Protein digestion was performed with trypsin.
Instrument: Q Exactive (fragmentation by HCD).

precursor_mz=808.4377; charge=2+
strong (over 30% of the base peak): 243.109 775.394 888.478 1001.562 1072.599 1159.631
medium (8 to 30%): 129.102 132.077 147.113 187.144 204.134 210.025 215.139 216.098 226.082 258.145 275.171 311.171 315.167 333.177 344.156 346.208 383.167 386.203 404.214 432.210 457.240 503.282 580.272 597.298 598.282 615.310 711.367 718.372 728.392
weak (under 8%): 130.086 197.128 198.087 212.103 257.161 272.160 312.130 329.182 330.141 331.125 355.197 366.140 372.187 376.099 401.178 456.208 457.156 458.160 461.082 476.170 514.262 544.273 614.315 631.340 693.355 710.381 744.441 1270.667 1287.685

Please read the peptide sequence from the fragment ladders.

The precursor at m/z 808.4377 with charge 2+ has a neutral mass of 1614.861 Da.

y ladder from the C-terminus, baseline water + proton = 19.018:
y1 147.113: +128.095 = K
y2 275.171: +128.058 = Q
y3 404.214: +129.043 = E
y4 503.282: +99.068 = V
y5 631.340: +128.058 = Q
y6 718.372: +87.032 = S
y7 775.394: +57.022 = G
y8 888.478: +113.084 = L/I
y9 1001.562: +113.084 = L/I
y10 1072.599: +71.037 = A
y11 1159.631: +87.032 = S
y12 1287.685: +128.054 = Q
The gap from the last y ion to the whole peptide (MH+) is 328.18, which corresponds to an unresolved gap

The b series is read from the N-terminus and starts from a proton (1.007):
b2 215.139: +214.132 = perhaps L/I + T (order unknown)
b3 329.182: +114.043 = N
b4 457.240: +128.058 = Q
b5 544.273: +87.033 = S
b6 615.310: +71.037 = A
b7 728.392: +113.082 = L/I

That gives <214.132>NQSALLGSQVEQK; these steps do not settle the rest. L is written for L/I.

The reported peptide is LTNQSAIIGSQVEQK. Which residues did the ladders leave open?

LT weighs 214.132, for the gap of 214.132.
Its calculated mass is 1614.858 Da, and the precursor gives 1614.861.

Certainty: 99%
Peak identities: {"y1": 147.113, "y2": 275.171, "y3": 404.214, "y4": 503.282, "y5": 631.340, "y6": 718.372, "y7": 775.394, "y8": 888.478, "y9": 1001.562, "y10": 1072.599, "y11": 1159.631, "y12": 1287.685, "b2": 215.139, "b3": 329.182, "b4": 457.240, "b5": 544.273, "b6": 615.310, "b7": 728.392, "y1-H2O": 129.102, "y1-NH3": 130.086, "y2-H2O": 257.161, "y2-NH3": 258.145, "y3-H2O": 386.203, "y5-NH3": 614.315, "y12-NH3": 1270.667, "b2-H2O": 197.128, "b3-H2O": 311.171, "b6-H2O": 597.298, "b6-NH3": 598.282, "b7-H2O": 710.381, "b7-NH3": 711.367, "a2": 187.144, "int. TN-H2O": 198.087, "int. TN": 216.098, "int. NQ": 243.109, "int. SAI": 272.160, "int. NQS-H2O": 312.130, "int. SQV": 315.167, "int. NQS": 330.141, "int. TNQ": 344.156, "int. GSQV": 372.187, "int. NQSA": 401.178}